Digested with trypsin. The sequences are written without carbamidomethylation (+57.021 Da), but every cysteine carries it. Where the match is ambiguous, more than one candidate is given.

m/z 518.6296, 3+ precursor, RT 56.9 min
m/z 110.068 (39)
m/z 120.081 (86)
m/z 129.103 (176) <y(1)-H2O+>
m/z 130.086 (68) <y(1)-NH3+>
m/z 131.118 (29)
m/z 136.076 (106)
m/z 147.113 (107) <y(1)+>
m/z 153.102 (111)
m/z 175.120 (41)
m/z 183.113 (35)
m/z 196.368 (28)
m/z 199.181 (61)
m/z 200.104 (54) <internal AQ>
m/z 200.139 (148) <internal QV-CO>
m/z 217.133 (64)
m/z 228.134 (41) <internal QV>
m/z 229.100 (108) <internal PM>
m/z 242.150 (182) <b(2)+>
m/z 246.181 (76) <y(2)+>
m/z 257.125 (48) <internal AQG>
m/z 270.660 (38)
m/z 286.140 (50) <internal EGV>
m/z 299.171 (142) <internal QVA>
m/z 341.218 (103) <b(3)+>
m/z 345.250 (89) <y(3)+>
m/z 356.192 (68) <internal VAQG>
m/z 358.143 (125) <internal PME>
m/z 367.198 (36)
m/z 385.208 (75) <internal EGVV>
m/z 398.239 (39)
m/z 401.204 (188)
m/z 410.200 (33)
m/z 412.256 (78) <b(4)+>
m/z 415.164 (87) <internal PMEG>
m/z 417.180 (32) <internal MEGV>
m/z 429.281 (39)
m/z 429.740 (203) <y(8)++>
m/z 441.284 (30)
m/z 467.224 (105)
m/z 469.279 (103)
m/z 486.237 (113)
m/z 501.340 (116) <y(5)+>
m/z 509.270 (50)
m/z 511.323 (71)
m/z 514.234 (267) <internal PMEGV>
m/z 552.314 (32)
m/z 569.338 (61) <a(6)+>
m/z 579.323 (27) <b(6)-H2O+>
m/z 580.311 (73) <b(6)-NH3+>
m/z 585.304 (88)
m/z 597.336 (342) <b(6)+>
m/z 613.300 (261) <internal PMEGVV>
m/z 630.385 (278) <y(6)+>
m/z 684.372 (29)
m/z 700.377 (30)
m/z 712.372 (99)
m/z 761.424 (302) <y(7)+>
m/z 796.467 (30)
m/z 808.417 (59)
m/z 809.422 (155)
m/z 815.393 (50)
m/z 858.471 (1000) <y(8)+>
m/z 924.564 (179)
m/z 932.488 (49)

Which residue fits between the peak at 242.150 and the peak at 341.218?
gap=99.068; residue=valine (V); residue mass=99.068

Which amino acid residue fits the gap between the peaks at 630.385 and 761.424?
Measured gap 131.039 versus residue mass 131.040: a match to methionine (M).

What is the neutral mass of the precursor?
In daltons, 1552.867, from (m/z − 1.00728) × 3.

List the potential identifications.
  IQVAQGVPMEGVVVK [firm]

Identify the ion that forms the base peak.
Peak m/z 858.471 -> y(8)+: the last 8 residues (PMEGVVVK), charge 1+.